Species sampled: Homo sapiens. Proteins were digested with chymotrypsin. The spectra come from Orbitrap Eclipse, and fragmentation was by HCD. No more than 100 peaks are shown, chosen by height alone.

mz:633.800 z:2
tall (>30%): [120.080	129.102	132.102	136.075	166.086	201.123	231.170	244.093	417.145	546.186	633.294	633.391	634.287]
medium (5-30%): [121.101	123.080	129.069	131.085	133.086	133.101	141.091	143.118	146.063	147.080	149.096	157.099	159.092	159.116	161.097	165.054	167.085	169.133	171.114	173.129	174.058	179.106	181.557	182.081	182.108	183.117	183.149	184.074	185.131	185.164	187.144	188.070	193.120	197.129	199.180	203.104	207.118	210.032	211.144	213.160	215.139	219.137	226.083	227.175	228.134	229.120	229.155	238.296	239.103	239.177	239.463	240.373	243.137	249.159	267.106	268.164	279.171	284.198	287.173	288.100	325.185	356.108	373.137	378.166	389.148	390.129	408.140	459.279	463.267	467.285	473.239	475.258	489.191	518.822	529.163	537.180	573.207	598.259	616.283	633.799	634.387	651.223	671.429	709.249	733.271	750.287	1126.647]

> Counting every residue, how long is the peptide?
The peptide is 10 residues long.

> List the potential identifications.
(+42.01)-MNEEYDVIVL
How sure: high

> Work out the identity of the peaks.
y1 at 132.102, Imm-Y at 136.075, a1 at 146.063, b1 at 174.058, y2-H2O at 213.160, y2 at 231.170, b2 at 288.100, a3 at 389.148, b3 at 417.145, b4-NH3 at 529.163, b4 at 546.186, precursor++ at 633.799, b5 at 709.249

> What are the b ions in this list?
b1, b2, b3, b4 and b5.

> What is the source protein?
Rab GDP dissociation inhibitor beta (GDI2, P50395), residues 1 to 10.